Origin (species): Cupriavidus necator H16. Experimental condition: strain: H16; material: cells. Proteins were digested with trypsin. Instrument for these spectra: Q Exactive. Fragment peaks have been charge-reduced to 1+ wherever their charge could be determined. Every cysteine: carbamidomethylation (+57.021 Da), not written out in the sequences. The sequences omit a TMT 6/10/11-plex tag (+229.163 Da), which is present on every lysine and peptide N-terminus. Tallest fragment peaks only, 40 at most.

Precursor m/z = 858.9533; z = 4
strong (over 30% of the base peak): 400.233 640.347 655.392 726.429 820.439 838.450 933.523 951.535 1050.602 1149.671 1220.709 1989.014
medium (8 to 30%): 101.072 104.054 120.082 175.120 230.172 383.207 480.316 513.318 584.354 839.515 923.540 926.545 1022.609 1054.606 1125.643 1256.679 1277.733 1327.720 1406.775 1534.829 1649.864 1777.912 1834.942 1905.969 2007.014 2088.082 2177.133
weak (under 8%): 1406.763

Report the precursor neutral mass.
It is 3431.784 Da, since (m/z − 1.00728) × 4 gives that value.

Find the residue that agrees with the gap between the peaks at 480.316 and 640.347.
They sit 160.031 apart, and that matches cysteine (C) with carbamidomethylation (residue mass 160.031).

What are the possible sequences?
IHCPTLVVAGEQDQGATVAMAQSIAAAIPGAR, 0.99

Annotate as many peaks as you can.
175.12 is y1+ | 400.23 is y4+ | 513.32 is y5+ | 584.35 is y6+ | 655.39 is y7+ | 726.43 is y8+ | 839.52 is y9+ | 926.55 is y10+ | 1054.61 is y11+ | 1125.64 is y12+ | 1256.68 is y13+ | 1327.72 is y14+ | 480.32 is b2+ | 640.35 is b3+ | 838.45 is b5+ | 951.54 is b6+ | 1050.60 is b7+ | 1149.67 is b8+ | 1220.71 is b9+ | 1277.73 is b10+ | 1406.76 is b11+ | 1534.83 is b12+ | 1649.86 is b13+ | 1777.91 is b14+ | 1834.94 is b15+ | 1905.97 is b16+ | 2007.01 is b17+ | 2177.13 is b19+ | 383.21 is y4-NH3+ | 820.44 is b5-H2O+ | 933.52 is b6-H2O+ | 1989.01 is b17-H2O+ | 2088.08 is b18-H2O+ | 923.54 is a6+ | 1022.61 is a7+ | 101.07 is Q immonium | 104.05 is M immonium | 230.17 is intact tag

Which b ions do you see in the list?
b2, b3, b5, b6, b7, b8, b9, b10, b11, b12, b13, b14, b15, b16, b17 and b19.